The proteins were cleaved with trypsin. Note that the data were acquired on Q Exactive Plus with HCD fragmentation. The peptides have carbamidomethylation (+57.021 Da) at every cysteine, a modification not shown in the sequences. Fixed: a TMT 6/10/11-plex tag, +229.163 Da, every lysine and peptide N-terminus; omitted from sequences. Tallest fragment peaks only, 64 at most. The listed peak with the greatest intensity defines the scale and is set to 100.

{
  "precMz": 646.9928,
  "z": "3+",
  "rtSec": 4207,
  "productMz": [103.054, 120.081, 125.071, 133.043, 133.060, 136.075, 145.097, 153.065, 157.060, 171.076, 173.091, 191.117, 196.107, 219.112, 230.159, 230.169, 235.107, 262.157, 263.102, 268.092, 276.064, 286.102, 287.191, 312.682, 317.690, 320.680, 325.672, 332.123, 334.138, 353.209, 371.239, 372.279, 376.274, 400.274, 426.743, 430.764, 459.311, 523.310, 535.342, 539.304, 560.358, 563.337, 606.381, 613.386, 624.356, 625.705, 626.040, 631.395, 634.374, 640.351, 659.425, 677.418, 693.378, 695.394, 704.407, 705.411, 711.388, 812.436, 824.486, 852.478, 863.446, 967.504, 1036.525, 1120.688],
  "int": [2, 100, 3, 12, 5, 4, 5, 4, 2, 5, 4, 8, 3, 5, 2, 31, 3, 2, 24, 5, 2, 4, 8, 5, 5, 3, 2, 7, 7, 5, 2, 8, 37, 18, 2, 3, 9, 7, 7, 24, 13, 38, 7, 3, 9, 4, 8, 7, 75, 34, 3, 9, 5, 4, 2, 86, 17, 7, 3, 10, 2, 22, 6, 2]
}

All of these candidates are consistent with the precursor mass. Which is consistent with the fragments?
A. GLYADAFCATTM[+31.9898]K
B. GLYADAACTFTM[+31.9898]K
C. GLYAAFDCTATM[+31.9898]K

Choose C, GLYAAFDCTATM[+31.9898]K.

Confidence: 90%
Explained peaks: {"120.081": "imm(F)", "133.043": "imm(C(cam))", "136.075": "imm(Y)", "145.097": "int TA-CO", "173.091": "int TA", "191.117": "int AF-CO", "219.112": "int AF", "230.169": "intact tag", "235.107": "int YA", "263.102": "int FD", "276.064": "int DC", "287.191": "b1", "320.680": "y3^2", "334.138": "int AFD", "372.279": "a2", "376.274": "y1", "400.274": "b2", "535.342": "a3", "539.304": "y2", "563.337": "b3", "606.381": "a4", "634.374": "b4", "640.351": "y3", "677.418": "a5", "693.378": "y4-H2O", "705.411": "b5", "711.388": "y4", "812.436": "y5", "824.486": "a6", "852.478": "b6", "967.504": "b7"}